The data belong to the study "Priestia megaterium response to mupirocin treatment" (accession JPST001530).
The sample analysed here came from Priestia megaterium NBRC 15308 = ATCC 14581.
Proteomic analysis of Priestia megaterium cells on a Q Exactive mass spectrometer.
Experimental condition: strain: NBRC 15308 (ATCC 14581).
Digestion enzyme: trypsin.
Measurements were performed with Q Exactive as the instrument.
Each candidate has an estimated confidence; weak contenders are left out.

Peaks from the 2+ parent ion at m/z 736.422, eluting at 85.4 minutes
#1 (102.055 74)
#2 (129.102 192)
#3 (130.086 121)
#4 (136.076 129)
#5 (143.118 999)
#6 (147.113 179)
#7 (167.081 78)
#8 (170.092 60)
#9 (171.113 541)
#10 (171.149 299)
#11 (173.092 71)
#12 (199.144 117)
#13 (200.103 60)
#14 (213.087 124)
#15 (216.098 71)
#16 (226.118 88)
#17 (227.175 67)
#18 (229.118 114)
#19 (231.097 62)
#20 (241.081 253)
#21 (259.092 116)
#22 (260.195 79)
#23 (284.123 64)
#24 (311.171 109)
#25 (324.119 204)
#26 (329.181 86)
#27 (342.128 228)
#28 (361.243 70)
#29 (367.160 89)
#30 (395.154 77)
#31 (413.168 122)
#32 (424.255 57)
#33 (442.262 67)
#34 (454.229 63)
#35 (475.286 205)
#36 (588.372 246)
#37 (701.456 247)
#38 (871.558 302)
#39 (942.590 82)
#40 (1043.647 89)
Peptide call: AVEETAGIILNTIK
Reliability: very strong
Other contenders: -
Theoretical neutral mass: 1470.8294 Da; Explained intensity: 72%; Bond coverage: 10 of 13; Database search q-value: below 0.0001; Protein match: Putative pyruvate, phosphate dikinase regulatory protein (BG04_1536, A0A0B6AGQ5); Location: 252-265; Observed mass: 1470.829 Da; Stretches of unproven order: A1-V2, G7-I8
Explained peaks: 102.06 [imm. E], 129.10 [y1-H2O], 130.09 [y1-NH3], 143.12 [a2], 147.11 [y1], 171.11 [b2], 173.09 [internal TA], 213.09 [internal ET-H2O], 216.10 [internal NT], 227.18 [internal II], 229.12 [internal VE], 231.10 [internal ET], 241.08 [internal EE-H2O], 259.09 [internal EE], 260.20 [y2], 311.17 [internal LNT-H2O], 329.18 [internal LNT], 361.24 [y3], 442.26 [internal ILNT], 475.29 [y4], 588.37 [y5], 701.46 [y6], 871.56 [y8], 942.59 [y9], 1043.65 [y10]